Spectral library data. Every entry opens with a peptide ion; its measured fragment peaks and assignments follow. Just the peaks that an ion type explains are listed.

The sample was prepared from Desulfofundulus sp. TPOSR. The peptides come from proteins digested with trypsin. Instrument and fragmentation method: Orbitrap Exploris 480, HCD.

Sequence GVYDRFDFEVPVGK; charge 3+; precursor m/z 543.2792
102.056 4 imm(E)
120.082 16 imm(F)
129.103 100 a2
136.077 16 imm(Y)
147.114 5 y1
157.098 13 b2
169.135 6 int VP-28
186.125 5 y2-18
197.130 6 int VP
200.633 6 y4^2
204.135 29 y2
254.153 4 int PVG
303.206 3 y3
382.248 3 y4-18
400.259 53 y4
499.326 11 y5
597.322 4 y10^2
628.369 4 y6
654.834 11 y11^2
727.374 6 y12-18^2
736.370 51 y12^2
775.429 2 y7
853.399 7 b7
1000.448 2 b8
1129.502 5 b9
Estimated confidence: near certain, 99%

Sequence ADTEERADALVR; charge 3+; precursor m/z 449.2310
102.055 6 imm(E)
159.077 19 a2
175.120 18 y1
187.072 18 b2
203.104 4 int TE-28
217.084 3 int DT
231.099 3 int TE
257.162 3 y2-17
274.189 3 y2
387.272 2 y3
400.741 8 y7^2
443.222 5 prec-18^3
456.261 3 y8-18^2
458.314 13 y4
465.264 36 y8^2
520.780 6 y9-18^2
529.787 34 y9^2
571.299 5 y10-18^2
573.335 4 y5
580.310 100 y10^2
628.819 21 y11-18^2
637.824 62 y11^2
644.373 4 y6
702.307 5 b6
Estimated confidence: near certain, 99%